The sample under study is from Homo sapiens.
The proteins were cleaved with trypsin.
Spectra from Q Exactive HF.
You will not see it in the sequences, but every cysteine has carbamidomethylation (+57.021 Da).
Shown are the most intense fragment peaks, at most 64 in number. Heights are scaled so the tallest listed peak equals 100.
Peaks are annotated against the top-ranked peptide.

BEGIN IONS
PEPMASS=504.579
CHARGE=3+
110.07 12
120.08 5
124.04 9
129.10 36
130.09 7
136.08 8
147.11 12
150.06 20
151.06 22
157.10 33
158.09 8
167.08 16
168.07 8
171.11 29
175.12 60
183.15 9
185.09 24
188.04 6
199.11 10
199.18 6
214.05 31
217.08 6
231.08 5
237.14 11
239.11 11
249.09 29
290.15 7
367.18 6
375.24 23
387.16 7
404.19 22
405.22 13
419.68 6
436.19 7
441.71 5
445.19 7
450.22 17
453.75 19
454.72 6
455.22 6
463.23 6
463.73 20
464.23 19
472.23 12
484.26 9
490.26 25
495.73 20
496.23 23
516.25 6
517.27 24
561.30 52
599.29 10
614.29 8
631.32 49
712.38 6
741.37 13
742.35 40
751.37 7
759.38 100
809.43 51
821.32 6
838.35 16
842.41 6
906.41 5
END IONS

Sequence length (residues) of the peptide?
Number of residues: 14.

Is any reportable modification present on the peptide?
Yes. What should be reported: deamidation on N11.

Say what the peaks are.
{"175.12": "y1 +R", "375.24": "y3 +SI", "490.26": "y4 +N[Deamidated]", "561.30": "y5 +A", "239.11": "b2 +TH", "367.18": "b3 +Q", "838.35": "b8", "419.68": "b8++", "158.09": "y1-NH3", "821.32": "b8-NH3", "110.07": "imm(H)"}

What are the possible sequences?
THQGENNGLAN[Deamidated]SIR (confidence 99%)

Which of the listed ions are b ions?
b2, b3 and b8.

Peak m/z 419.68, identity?
At m/z 419.68 the ion is b8++, which denotes the first 8 residues (THQGENNG), charge 2+.

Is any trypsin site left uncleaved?
None.